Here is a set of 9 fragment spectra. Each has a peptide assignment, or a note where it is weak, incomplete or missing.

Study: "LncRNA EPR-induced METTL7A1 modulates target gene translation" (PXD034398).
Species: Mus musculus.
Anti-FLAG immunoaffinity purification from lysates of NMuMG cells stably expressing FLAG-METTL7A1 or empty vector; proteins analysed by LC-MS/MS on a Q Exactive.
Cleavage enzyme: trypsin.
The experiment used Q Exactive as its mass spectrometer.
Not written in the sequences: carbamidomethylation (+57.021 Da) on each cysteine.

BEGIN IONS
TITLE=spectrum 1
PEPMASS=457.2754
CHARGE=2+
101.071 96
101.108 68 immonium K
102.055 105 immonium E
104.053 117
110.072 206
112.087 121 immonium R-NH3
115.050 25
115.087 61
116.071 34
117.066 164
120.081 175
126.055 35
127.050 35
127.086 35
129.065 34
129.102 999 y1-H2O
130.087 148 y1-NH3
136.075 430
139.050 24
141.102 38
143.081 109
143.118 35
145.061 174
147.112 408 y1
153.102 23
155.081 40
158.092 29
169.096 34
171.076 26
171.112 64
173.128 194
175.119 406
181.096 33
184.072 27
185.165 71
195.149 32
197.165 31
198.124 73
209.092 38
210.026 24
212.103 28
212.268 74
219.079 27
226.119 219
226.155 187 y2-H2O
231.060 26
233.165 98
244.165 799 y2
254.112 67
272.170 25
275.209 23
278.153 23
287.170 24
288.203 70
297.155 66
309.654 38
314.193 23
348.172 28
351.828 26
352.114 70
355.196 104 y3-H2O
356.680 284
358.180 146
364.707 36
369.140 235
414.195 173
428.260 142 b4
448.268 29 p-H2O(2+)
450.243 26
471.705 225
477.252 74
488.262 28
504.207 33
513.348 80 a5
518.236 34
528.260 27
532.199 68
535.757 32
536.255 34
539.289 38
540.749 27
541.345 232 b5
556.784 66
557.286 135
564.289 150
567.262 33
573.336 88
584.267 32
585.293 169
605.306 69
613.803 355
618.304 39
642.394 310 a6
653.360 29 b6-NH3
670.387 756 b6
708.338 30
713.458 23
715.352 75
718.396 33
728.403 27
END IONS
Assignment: RISAIEPK
Estimated probability: 90%
PTMs: none
Precursor error: -3.3 ppm
Cleavages seen: 4 of 7
Species: Mus musculus

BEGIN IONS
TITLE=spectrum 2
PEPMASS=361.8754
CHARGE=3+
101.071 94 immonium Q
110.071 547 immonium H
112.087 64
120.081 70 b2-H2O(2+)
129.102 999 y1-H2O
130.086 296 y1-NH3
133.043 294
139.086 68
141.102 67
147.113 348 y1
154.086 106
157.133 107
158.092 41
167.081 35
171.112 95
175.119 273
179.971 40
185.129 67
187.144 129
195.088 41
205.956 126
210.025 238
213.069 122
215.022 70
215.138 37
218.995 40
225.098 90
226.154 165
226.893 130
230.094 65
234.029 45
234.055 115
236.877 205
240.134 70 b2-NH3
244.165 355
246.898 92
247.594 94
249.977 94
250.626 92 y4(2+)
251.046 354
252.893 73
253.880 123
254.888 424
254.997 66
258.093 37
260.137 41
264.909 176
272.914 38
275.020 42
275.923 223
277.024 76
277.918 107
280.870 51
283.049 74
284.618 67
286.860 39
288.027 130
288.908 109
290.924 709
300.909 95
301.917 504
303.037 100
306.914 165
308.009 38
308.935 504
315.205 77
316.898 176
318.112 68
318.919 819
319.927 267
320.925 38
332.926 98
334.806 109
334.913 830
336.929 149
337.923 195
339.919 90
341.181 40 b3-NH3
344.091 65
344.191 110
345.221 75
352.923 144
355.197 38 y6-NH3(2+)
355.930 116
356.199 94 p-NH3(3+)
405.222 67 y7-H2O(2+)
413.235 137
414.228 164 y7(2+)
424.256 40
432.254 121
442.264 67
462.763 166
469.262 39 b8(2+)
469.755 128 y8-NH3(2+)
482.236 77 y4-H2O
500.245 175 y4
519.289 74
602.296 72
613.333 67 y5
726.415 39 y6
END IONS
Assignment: KQTLLHSEK
Estimated probability: 98%
PTMs: none
Precursor error: -3.7 ppm
Cleavages seen: 5 of 8
Species: Mus musculus

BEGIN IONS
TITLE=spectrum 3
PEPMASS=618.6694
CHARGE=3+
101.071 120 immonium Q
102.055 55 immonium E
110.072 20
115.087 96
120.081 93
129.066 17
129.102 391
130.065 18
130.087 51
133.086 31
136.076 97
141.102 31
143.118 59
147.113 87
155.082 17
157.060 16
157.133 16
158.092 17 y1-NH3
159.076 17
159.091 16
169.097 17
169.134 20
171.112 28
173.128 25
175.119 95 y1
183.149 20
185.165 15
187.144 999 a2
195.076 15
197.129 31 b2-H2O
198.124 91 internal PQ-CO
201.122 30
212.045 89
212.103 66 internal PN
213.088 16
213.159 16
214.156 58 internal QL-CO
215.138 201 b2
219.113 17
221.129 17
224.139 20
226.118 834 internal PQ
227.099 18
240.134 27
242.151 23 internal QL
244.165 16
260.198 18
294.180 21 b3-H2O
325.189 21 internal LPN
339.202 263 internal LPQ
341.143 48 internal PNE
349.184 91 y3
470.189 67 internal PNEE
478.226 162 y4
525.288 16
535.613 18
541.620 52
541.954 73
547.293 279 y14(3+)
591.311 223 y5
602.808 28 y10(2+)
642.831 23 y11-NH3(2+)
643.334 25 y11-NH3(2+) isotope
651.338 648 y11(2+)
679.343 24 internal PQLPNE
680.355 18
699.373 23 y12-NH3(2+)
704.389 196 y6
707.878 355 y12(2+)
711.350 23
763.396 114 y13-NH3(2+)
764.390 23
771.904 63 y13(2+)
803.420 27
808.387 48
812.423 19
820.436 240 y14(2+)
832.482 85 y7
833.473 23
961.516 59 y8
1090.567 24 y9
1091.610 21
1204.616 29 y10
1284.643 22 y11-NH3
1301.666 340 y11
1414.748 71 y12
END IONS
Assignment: TLPQLPNEEKLLESSR
Estimated probability: 99%
PTMs: none
Precursor error: -1.7 ppm
Cleavages seen: 13 of 15
Species: Mus musculus

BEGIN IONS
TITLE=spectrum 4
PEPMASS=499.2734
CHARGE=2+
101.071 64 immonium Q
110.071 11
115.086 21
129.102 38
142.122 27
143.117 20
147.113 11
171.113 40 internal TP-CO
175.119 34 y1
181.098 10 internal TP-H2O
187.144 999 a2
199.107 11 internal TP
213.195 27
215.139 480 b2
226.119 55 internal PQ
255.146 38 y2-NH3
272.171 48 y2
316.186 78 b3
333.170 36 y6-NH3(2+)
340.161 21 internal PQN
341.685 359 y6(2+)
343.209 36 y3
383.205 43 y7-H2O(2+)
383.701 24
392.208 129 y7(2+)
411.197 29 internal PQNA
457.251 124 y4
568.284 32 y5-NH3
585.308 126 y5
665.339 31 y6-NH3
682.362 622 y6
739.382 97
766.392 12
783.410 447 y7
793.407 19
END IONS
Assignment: TITPQNAPR
Estimated probability: 99%
PTMs: none
Precursor error: -3.0 ppm
Cleavages seen: 7 of 8
Species: Mus musculus

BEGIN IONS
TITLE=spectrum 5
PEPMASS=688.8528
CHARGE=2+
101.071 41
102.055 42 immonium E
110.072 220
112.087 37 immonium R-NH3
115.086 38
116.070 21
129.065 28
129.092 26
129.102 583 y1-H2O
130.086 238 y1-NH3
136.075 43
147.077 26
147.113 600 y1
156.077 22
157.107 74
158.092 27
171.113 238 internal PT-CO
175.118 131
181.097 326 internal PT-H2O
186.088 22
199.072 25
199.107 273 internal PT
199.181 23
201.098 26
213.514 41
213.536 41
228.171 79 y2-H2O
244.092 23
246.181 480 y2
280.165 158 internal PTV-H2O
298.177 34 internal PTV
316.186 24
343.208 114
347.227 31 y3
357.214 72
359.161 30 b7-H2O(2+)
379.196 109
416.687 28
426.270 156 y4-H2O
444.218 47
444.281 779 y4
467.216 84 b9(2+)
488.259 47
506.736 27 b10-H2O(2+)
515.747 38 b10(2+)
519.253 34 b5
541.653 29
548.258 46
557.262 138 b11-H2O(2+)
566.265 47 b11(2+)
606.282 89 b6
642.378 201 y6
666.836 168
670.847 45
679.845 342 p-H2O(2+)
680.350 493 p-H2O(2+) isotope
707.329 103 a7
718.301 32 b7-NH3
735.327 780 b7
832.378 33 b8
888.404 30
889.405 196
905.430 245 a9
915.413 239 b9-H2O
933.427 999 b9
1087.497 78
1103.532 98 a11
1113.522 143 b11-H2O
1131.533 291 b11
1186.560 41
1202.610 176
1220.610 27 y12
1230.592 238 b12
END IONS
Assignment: RSSTSSEPTPTVK
Estimated probability: 99%
PTMs: none
Precursor error: -2.4 ppm
Cleavages seen: 9 of 12
Species: Mus musculus

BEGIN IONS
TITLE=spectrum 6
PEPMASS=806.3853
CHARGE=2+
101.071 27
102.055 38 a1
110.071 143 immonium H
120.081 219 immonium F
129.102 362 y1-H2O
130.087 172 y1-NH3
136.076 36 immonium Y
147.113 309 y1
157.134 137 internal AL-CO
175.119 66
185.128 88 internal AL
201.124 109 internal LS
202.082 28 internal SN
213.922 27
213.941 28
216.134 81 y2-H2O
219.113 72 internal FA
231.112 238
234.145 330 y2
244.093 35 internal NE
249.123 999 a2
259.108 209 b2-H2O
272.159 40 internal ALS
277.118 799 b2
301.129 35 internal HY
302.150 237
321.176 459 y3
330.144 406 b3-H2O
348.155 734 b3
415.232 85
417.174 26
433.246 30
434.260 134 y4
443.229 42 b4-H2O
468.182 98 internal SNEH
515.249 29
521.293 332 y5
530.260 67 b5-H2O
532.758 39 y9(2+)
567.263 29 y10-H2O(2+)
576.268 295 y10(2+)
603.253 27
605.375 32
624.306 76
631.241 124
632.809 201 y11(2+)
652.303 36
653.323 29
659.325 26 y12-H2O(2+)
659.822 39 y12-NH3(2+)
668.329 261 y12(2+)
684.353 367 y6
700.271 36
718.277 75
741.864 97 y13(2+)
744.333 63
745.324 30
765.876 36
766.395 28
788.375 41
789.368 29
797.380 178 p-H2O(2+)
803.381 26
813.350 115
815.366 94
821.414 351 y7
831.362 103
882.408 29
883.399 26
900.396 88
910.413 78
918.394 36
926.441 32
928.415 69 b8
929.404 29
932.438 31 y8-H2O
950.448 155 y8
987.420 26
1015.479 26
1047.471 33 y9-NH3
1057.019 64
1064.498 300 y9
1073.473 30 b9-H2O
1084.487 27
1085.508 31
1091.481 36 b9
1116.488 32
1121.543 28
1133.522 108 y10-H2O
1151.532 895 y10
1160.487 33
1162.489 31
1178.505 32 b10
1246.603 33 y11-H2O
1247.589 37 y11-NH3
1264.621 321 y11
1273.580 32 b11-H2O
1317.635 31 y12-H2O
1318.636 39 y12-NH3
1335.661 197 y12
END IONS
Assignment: EFALSNEHYSLSSK
Estimated probability: 99%
PTMs: none
Precursor error: -1.0 ppm
Cleavages seen: 13 of 13

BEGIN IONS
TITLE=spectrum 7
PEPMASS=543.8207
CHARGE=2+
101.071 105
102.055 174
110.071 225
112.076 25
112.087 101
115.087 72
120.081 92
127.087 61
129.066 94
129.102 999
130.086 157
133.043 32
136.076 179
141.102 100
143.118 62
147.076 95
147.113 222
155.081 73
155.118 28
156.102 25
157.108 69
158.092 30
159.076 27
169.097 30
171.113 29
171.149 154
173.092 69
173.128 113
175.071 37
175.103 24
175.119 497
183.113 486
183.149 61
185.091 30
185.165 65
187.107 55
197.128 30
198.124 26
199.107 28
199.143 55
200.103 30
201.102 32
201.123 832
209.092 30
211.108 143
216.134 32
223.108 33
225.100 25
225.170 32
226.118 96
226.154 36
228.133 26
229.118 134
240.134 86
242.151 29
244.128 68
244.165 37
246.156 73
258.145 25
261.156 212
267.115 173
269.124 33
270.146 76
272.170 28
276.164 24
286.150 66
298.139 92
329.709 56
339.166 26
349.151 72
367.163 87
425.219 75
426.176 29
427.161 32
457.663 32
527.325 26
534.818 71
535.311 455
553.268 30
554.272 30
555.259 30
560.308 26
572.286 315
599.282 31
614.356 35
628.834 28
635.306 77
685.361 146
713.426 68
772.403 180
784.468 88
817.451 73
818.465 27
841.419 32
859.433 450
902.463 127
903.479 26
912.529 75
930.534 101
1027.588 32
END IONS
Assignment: no confident match

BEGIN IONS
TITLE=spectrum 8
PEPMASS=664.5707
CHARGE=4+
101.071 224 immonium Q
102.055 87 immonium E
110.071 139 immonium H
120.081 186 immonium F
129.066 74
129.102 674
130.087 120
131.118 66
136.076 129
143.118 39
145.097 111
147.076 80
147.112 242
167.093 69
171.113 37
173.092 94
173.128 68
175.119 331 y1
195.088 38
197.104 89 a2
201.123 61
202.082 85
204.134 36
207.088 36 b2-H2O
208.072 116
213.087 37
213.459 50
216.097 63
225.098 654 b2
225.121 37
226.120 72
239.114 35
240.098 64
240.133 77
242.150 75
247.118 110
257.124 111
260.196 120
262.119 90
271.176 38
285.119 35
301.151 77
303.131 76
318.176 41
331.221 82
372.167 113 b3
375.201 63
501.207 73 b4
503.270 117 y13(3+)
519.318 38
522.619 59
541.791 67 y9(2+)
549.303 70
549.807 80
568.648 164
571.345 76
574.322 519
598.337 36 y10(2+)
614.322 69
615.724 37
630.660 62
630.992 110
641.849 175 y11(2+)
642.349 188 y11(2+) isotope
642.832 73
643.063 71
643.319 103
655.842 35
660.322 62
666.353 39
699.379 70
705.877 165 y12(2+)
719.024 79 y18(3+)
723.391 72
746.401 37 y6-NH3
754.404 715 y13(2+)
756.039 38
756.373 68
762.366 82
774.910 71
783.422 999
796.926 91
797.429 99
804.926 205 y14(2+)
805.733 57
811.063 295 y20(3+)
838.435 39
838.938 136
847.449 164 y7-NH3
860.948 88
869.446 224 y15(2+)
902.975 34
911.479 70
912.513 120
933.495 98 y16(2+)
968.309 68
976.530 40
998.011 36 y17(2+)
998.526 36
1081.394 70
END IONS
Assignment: SHFECEKETPQSLAFTRGEVFR
Estimated probability: 99%
PTMs: only the fixed ones
Precursor error: -0.4 ppm
Cleavages seen: 13 of 21
Species: Mus musculus

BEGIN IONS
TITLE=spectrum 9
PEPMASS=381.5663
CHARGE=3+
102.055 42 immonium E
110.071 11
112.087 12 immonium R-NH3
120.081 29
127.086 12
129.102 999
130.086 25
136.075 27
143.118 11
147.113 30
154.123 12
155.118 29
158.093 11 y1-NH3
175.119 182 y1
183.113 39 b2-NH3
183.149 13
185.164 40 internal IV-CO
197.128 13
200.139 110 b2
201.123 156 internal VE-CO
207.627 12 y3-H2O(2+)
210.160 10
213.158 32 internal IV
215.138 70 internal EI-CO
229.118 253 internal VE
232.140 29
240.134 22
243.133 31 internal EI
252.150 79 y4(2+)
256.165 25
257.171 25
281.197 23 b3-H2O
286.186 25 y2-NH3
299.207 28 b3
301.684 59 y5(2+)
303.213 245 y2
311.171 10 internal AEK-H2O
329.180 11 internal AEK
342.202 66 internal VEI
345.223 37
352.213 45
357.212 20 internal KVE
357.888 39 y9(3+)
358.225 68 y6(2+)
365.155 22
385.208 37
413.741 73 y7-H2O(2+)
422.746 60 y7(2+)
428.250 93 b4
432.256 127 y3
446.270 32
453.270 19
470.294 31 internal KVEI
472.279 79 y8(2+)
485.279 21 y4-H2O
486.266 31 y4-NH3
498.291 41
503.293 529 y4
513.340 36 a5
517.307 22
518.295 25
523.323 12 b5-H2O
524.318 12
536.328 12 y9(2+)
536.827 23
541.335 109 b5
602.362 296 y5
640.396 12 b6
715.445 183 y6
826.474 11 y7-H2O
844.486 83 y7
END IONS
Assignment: AKVEIVAEKR
Estimated probability: 99%
PTMs: none
Precursor error: -4.2 ppm
Cleavages seen: 9 of 9
Species: Mus musculus